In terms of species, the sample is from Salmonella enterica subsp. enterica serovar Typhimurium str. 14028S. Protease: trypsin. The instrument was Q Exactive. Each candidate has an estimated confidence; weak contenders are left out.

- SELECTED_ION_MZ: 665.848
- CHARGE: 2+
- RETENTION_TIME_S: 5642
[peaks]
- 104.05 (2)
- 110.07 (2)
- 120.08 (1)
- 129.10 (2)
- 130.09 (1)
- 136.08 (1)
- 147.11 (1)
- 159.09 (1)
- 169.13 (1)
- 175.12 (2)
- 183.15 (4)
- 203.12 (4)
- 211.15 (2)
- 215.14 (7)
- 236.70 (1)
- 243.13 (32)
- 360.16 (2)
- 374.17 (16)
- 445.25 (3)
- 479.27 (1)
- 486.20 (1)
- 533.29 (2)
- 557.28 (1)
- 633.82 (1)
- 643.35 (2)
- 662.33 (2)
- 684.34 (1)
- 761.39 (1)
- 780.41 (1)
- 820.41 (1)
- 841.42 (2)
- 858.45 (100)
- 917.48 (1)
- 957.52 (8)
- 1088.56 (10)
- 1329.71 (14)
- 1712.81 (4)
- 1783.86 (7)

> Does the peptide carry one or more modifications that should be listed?
Modified: yes (carbamidomethylation on C8).

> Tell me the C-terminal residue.
Arginine (R).

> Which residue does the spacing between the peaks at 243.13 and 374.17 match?
For a gap of 131.04, the match is methionine (M), with residue mass 131.04.

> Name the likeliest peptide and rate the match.
LEMVPVEC[Carbamidomethyl]VVR (prob. 99%)

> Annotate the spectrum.
175.12 (y1 +R) | 533.29 (y4 +C[Carbamidomethyl]VV) | 662.33 (y5 +E) | 761.39 (y6 +V) | 858.45 (y7 +P) | 957.52 (y8 +V) | 479.27 (y8++) | 1088.56 (y9 +M) | 243.13 (b2 +LE) | 374.17 (b3 +M) | 841.42 (y7-NH3) | 215.14 (a2) | 360.16 (internal EMV) | 486.20 (internal PVEC[Carbamidomethyl]) | 684.34 (internal PVEC[Carbamidomethyl]VV) | 104.05 (M immonium)

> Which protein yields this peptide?
Phosphoribosylaminoimidazole-succinocarboxamide synthase (purC, P65889, Salmonella typhimurium), residues 84 to 94; number of other genes with the same peptide: 2.

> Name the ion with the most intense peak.
The ion at m/z 858.45 is y7, corresponding to the last 7 residues (PVECVVR), charge 1+.

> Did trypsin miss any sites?
No missed cleavages.

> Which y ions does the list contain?
y1, y4, y5, y6, y7, y8 and y9.